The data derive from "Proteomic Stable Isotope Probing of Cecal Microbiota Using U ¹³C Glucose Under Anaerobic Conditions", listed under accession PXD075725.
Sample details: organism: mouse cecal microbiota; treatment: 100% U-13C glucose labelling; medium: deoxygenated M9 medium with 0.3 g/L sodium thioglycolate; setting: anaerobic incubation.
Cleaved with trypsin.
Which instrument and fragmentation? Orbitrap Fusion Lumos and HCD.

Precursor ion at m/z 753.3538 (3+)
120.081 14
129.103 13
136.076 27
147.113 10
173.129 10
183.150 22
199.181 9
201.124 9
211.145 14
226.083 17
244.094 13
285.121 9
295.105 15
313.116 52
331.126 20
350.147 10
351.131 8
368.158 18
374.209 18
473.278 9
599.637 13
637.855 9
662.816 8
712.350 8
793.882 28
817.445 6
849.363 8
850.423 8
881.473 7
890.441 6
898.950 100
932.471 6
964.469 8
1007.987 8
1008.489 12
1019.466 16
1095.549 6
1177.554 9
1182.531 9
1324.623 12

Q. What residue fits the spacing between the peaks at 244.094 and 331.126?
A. The gap amounts to 87.032; the matching residue is serine (S) at residue mass 87.032.

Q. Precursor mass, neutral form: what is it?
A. 2257.040 Da, i.e. (m/z − 1.00728) × 3.

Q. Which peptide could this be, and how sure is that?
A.
- ENSMPIYVFNMDKEGNLEK (confidence 99%)

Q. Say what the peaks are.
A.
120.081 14 immonium F
129.103 13 y1-H2O
136.076 27 immonium Y
147.113 10 y1
173.129 10 ?
183.150 22 internal PI-CO
199.181 9 ?
201.124 9 ?
211.145 14 internal PI
226.083 17 b2-H2O
244.094 13 b2
285.121 9 ?
295.105 15 ?
313.116 52 b3-H2O
331.126 20 b3
350.147 10 ?
351.131 8 ?
368.158 18 ?
374.209 18 internal PIY
473.278 9 internal PIYV
599.637 13 ?
637.855 9 ?
662.816 8 y11 2+
712.350 8 y12 2+
793.882 28 y13 2+
817.445 6 y7
849.363 8 ?
850.423 8 y14 2+
881.473 7 ?
890.441 6 y15-NH3 2+
898.950 100 y15 2+
932.471 6 y8
964.469 8 y16 2+
1007.987 8 y17 2+
1008.489 12 y17 2+ iso1
1019.466 16 ?
1095.549 6 ?
1177.554 9 y10
1182.531 9 ?
1324.623 12 y11